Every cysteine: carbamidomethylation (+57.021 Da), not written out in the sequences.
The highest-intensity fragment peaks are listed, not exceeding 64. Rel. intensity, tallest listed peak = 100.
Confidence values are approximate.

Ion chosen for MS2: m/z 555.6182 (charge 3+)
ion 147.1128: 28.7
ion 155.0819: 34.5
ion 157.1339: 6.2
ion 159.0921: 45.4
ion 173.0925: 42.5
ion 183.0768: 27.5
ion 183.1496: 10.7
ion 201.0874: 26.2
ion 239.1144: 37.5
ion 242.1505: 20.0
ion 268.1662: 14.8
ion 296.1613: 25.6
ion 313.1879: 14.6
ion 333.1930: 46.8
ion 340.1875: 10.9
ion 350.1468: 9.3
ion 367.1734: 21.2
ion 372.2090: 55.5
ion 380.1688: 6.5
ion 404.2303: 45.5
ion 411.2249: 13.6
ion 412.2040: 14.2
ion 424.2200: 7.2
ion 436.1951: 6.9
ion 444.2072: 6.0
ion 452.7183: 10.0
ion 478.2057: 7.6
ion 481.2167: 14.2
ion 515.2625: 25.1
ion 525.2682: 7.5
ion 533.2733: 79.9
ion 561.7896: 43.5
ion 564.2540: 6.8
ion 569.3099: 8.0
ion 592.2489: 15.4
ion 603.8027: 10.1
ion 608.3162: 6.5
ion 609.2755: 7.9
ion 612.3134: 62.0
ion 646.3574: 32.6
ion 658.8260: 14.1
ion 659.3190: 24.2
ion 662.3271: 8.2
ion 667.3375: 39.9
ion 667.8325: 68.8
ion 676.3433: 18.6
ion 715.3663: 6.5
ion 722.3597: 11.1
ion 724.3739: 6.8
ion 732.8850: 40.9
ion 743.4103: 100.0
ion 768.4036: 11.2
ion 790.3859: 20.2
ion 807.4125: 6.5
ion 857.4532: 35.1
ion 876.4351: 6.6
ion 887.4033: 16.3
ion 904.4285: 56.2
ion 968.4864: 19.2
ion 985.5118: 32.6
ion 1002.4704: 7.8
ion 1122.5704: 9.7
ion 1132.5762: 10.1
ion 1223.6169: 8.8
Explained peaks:
y1 +K	147.1128
y2 +W	333.1930
y3 +A	404.2303
y4 +E	533.2733
y5 +L	646.3574
y6 +P	743.4103
y6(2+)	372.2090
y7 +N	857.4532
y8 +Q	985.5118
y9 +H	1122.5704
y9(2+)	561.7896
y10 +T	1223.6169
y10(2+)	612.3134
y11(2+) +Q	676.3433
y12(2+) +L	732.8850
y13(2+) +A	768.4036
b2 +EA	201.0874
b10	1132.5762
y4-H2O	515.2625
y8-NH3	968.4864
y10-NH3(2+)	603.8027
y11-H2O(2+)	667.3375
y11-NH3(2+)	667.8325
y12-NH3(2+)	724.3739
b2-H2O	183.0768
b3-H2O	296.1613
b4-H2O	424.2200
b5-H2O	525.2682
b6-H2O	662.3271
b7-H2O	790.3859
b8-H2O	904.4285
b8-H2O(2+)	452.7183
b9-NH3	1002.4704
a2	173.0925
int(TH)	239.1144
int(LQ)	242.1505
int(ALQ)	313.1879
int(PLE)	340.1875
int(QTH)	367.1734
int(HQN)	380.1688
int(PLEA)	411.2249
int(THQN)	481.2167
imm W	159.0921
First choice: EALQTHQNPLEAWK, probability 99%
Mods: none | Formula: C74H113N21O23 | Theoretical neutral mass: 1663.8318 Da | Mass error: +0.6 ppm | Cleavages seen: 13 of 13

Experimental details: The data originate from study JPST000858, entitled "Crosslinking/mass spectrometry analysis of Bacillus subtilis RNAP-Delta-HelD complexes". Sample details: organism: Bacillus subtilis; material: purified RNA polymerase complex; genotype: RNAP from helD and rpoE (delta) deletion strain; treatment: delta added; extract: unfractionated digest (10%). Digestion protease: trypsin. The mass spectrometer used for acquisition was Orbitrap Fusion Lumos.